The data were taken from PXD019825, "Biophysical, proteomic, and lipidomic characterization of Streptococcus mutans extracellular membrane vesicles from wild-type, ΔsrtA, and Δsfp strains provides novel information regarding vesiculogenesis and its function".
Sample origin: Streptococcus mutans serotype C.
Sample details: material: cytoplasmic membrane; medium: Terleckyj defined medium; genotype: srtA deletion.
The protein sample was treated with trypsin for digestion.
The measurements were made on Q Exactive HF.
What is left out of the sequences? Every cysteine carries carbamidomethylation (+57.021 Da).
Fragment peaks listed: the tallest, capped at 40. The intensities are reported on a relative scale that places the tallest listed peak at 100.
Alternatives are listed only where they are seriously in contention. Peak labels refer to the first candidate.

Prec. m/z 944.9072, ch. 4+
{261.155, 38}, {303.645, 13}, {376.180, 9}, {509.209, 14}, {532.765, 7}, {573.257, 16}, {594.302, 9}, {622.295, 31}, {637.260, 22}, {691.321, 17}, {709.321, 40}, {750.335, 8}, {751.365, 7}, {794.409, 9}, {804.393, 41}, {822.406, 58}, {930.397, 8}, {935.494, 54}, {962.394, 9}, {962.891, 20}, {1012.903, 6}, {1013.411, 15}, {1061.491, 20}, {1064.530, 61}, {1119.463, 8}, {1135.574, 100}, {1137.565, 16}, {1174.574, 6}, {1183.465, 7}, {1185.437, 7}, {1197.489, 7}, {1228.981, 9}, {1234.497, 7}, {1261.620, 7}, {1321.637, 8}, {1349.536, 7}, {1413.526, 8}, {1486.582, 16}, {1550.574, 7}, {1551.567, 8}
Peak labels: 261.155 y2 +NK | 376.180 y3 +D | 637.260 y5 +NM[Oxidation] | 750.335 y6 +I | 1183.465 y10 | 1413.526 y12 +DD | 1550.574 y13 +H | 962.394 y16++ +PYL | 1012.903 y17++ +T | 509.209 b5 | 622.295 b6 +L | 709.321 b7 +S | 822.406 b8 +I | 935.494 b9 +L | 1064.530 b10 +E | 532.765 b10++ | 1135.574 b11 +A | 1321.637 b12 +W | 573.257 y5-CH4SO | 1119.463 y10-CH4SO | 1234.497 y11-CH4SO | 1486.582 y13-CH4SO | 930.397 y16-CH4SO++ | 691.321 b7-H2O | 804.393 b8-H2O | 794.409 a8 | 962.891 y16++ iso1 | 1551.567 y13 iso1
Top hit: AANDHLSILEAWSDNDTPYLHDDGDNM[Oxidation]INM[Oxidation]DNK (prob. 0.99)
PTMs: oxidation on M27 and oxidation on M30 | Chemical formula: C157H234N44O61S2 | Precursor error: -0.1 ppm | Backbone bonds with an ion: 17 of 32